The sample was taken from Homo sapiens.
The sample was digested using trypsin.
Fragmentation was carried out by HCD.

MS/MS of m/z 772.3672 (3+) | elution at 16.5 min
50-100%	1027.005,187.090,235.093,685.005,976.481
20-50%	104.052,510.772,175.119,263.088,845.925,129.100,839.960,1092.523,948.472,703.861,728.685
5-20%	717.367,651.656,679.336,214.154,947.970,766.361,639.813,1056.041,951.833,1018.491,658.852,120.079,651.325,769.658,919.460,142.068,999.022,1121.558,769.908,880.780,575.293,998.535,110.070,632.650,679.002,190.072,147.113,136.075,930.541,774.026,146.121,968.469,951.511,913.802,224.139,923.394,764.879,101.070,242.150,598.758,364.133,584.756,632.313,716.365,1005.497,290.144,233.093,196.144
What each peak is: 175.119: y1, 717.367: y6, 510.772: y8²⁺, 575.293: y9²⁺, 639.813: y10²⁺, 703.861: y11²⁺, 845.925: y13²⁺, 919.460: y14²⁺, 947.970: y15²⁺, 976.481: y16²⁺, 651.325: y16³⁺, 1027.005: y17²⁺, 685.005: y17³⁺, 1092.523: y18²⁺, 728.685: y18³⁺, 263.088: b2, 364.133: b3, 1018.491: y17-NH3²⁺, 235.093: a2, 766.361: precursor-H2O³⁺, 233.093: int. MT, 104.052: immonium M, 110.070: immonium H, 120.079: immonium F, 136.075: immonium Y, 651.656: y16³⁺ isotope, 948.472: y15²⁺ isotope
Likeliest peptide: MMTGGFFHKEEFRPNAPYR - almost certain, 99%
Modifications: none
Monoisotopic mass: 2314.0776 Da
Precursor error: +1.0 ppm
Intensity explained: 61%
Bond coverage: 12 of 18
Taxon: Homo sapiens
Observed mass: 2314.080 Da
Residues the ladder does not order: F7-H8, F12-R13, P14-Y18